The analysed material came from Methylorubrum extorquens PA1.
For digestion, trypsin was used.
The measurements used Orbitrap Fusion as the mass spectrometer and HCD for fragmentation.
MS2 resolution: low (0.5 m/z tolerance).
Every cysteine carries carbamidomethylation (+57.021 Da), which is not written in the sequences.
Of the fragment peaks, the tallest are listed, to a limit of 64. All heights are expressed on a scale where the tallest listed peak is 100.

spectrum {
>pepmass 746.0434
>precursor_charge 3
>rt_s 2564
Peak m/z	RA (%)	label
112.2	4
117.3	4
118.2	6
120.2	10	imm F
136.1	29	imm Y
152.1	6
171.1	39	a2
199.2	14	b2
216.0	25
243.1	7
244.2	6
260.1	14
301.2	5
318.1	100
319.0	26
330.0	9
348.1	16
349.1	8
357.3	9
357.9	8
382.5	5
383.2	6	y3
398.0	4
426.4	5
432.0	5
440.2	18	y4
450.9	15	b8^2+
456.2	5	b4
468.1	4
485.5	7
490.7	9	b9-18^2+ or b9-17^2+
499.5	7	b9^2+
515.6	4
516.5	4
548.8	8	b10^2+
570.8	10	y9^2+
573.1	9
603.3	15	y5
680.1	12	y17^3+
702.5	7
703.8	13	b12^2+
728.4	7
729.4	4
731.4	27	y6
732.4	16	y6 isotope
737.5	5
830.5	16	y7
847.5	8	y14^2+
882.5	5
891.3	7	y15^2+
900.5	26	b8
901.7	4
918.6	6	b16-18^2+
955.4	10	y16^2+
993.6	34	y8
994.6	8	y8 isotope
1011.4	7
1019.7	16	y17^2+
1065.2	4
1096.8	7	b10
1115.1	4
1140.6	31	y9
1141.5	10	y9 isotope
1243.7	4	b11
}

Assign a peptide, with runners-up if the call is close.
VVEQSKDNPVFYVQYGHAR
ID confidence: very high

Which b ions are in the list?
b2, b4, b8, b9, b10, b11 and b12.

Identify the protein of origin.
Arginine--tRNA ligase (argS, A9W7L3), residues 440 to 458.